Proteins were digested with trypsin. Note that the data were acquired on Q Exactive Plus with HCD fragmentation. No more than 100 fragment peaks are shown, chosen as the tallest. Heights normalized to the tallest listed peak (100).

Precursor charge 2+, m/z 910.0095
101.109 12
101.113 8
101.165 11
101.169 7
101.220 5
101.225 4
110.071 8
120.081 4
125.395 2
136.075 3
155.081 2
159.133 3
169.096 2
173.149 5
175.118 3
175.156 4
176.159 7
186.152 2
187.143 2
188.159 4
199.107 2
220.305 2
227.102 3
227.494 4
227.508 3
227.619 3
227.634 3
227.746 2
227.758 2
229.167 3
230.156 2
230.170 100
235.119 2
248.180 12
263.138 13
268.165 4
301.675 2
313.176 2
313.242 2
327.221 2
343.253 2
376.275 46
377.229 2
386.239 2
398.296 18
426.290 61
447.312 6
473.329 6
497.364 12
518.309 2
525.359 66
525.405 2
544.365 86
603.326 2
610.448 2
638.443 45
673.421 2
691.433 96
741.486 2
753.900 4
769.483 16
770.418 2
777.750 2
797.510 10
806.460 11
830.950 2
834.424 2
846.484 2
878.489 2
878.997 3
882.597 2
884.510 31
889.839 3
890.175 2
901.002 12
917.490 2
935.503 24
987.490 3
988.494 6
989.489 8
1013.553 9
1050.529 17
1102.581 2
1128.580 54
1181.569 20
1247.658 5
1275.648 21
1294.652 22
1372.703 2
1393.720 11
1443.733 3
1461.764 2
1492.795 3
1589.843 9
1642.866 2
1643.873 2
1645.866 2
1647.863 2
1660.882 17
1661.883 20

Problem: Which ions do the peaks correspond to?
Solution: y1 376.275, y2 447.312, y3 544.365, y4 691.433, y5 806.460, y6 935.503, y7 1050.529, y8 1181.569, y9 1294.652, y10 1393.720, y11 1492.795, b1 327.221, b2 426.290, b3 525.359, b4 638.443, b5 769.483, b6 884.510, b7 1013.553, b8 1128.580, b9 1275.648, b10 1372.703, b11 1443.733, y4-H2O 673.421, y6-H2O 917.490, a2 398.296, a3 497.364, a4 610.448, a5 741.486, a9 1247.658, parent-H2O²⁺ 901.002, int PA 169.096, imm(F) 120.081, cleaved tag 230.170

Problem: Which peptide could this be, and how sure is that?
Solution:
1) (+229.16)-PVVLMDEDFPAK(+229.16), 0.99

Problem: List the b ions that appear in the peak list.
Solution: b1, b2, b3, b4, b5, b6, b7, b8, b9, b10 and b11.

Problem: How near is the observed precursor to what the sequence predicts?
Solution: Compared with the calculated m/z (910.0074), the error amounts to +2.3 ppm.

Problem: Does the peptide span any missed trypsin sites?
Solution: None were missed.